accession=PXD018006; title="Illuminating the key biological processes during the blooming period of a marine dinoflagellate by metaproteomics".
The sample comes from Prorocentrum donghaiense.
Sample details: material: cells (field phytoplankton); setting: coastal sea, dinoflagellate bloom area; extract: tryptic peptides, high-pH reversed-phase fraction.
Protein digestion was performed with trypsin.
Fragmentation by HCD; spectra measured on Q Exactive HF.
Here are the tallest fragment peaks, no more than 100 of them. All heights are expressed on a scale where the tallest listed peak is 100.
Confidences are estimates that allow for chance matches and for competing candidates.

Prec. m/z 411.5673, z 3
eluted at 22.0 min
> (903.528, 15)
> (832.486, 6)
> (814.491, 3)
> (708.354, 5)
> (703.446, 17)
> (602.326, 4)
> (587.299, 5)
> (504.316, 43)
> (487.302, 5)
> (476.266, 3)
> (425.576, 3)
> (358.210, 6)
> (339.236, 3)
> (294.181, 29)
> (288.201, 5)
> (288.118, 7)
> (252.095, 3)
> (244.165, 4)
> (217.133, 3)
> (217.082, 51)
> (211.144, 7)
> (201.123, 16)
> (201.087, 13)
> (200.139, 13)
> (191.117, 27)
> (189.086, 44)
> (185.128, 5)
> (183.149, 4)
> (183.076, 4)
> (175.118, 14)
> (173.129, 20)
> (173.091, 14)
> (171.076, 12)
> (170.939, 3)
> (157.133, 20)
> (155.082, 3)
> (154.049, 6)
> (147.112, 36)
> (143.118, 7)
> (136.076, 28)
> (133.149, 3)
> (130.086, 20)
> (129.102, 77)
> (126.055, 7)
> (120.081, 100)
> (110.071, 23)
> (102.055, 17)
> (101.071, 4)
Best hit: LSEAEAKPIFK
Chance of being right: 99%
Chemical formula: C57H93N13O17; Monoisotopic mass: 1231.6812 Da; Mass error: -0.9 ppm; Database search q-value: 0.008; Protein: Protein kinase domain-containing protein (PCOR1329_LOCUS59498, A0ABN9VMV3); Protein positions: 202-212
Labelled peaks: y1 +K 147.11, y2 +F 294.18, y4 +PI 504.32, y6 +AK 703.45, y7 +E 832.49, y8 +A 903.53, b2 +LS 201.12, y1-H2O 129.10, y1-NH3 130.09, a2 173.13, internal-SEA 288.12, internal-KPI 339.24, internal-PIF 358.21, imm. E 102.06, imm. F 120.08